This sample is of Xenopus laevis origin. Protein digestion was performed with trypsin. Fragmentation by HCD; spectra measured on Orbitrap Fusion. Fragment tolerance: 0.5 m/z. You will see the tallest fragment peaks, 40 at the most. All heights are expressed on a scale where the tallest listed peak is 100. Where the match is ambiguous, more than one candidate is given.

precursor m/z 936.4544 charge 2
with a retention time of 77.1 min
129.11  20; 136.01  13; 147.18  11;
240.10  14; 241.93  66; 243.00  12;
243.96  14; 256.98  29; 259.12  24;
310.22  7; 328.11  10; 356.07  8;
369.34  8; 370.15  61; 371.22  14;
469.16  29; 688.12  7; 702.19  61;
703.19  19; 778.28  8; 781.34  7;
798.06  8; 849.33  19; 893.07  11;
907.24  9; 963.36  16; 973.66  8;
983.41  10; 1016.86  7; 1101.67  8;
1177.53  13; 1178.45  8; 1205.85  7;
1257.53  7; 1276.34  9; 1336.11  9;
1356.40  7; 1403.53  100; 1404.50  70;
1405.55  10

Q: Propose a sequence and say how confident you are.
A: (ac)-AQQVPETINFPAEEEK
Chance of being right: 0.99
Close rivals: n/a

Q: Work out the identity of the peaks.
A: 129.11 (y1-H2O), 147.18 (y1), 241.93 (b2), 259.12 (y2-NH3), 370.15 (b3), 371.22 (b3 isotope), 469.16 (b4), 702.19 (y6), 703.19 (y6 isotope), 778.28 (b7-H2O), 849.33 (y7), 963.36 (y8), 1177.53 (y10), 1178.45 (y10 isotope), 1403.53 (y12), 1404.50 (y12 isotope)

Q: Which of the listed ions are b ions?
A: b2, b3 and b4.